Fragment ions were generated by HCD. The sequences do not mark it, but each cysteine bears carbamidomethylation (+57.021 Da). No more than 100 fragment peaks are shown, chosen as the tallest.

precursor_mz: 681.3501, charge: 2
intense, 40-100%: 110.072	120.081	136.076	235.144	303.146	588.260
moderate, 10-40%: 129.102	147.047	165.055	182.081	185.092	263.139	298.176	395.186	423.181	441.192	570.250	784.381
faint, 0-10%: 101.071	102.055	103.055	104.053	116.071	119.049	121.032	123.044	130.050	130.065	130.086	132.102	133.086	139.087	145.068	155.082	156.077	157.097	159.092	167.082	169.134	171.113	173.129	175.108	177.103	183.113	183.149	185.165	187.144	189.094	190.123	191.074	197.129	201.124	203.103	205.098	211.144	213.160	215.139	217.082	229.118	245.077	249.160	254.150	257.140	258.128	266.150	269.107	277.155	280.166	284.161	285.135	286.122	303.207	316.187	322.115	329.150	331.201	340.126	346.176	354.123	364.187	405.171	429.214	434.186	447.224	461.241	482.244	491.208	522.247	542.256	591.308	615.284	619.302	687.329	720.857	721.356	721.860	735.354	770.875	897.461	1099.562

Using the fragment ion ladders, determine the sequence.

Precursor at m/z 681.3501 and 2+, hence neutral mass 1360.686 Da.

y series, read from the C-terminus, starting from water plus a proton (19.018):
y2 303.146: +284.128 = a gap, perhaps F + H
y3 434.186: +131.040 = M
y4 491.208: +57.022 = G
y5 588.260: +97.052 = P
y6 687.329: +99.069 = V
y7 784.381: +97.052 = P
y8 897.461: +113.080 = L/I
y10 1099.562: +202.101 = perhaps T + T
MH+ - last y ion: 262.13 = a gap, perhaps V + Y

b ladder from the N-terminus, baseline proton = 1.007:
b2 263.139: +262.132 = a gap, perhaps V + Y
b3 364.187: +101.048 = T

From b 364.187, y 897.461 and the neutral mass: 101.05 = T

What the steps support is [262.132 Da]TTLPVPGM[284.128 Da]; they leave the rest open. L = Leu or Ile.

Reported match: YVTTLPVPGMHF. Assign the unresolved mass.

The gap of 262.132 is YV, calculated 262.132.
The gap of 284.128 is HF, calculated 284.127.
Calculated mass 1360.685 Da; observed 1360.686 Da.

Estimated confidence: 0.99
Interpreted peaks: imm. M 104.05, imm. H 110.07, imm. F 120.08, imm. Y 136.08, internal PG 155.08, internal PV-CO 169.13, internal VT-CO 173.13, internal TT-CO 175.11, internal VT-H2O 183.11, internal LP-CO 183.15, internal TT-H2O 185.09, internal TL-CO 187.14, internal PV 197.13, internal VT 201.12, internal TT 203.10, internal LP 211.14, internal TL 215.14, a2+ 235.14, internal VPG 254.15, b2+ 263.14, internal MH 269.11, y2-H2O+ 285.14, internal PGM 286.12, internal TTL-H2O 298.18, y2+ 303.15, internal TTL 316.19, b3-H2O+ 346.18, b3+ 364.19, internal PGMH 423.18, y3+ 434.19, b4-H2O+ 447.22, internal PVPGM 482.24, y4+ 491.21, y5+ 588.26, internal PVPGMH 619.30, y6+ 687.33, y7+ 784.38, y8+ 897.46, y10+ 1099.56